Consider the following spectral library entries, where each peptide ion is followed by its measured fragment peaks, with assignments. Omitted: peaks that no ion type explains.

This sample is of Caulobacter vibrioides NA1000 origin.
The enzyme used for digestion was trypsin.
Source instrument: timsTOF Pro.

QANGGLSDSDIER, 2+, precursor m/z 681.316
[296.132 36] [b3-H2O],[354.139 87] [b4-NH3],[371.167 22] [b4],[411.160 177] [b5-NH3],[524.244 114] [b6-NH3],[532.265 22] [y4],[573.265 47] [y11-NH3²⁺],[581.773 94] [y11²⁺],[611.278 27] [b7-NH3],[617.288 32] [y12²⁺],
[619.301 270] [y5],[734.331 118] [y6],[803.351 39] [y7-H2O],[821.362 349] [y7],[934.438 144] [y8],[991.474 160] [y9],[1048.476 119] [y10],[1049.488 141] [y10 13C],[1162.540 235] [y11],[1361.628 1000] [precursor]
Reliability: 99%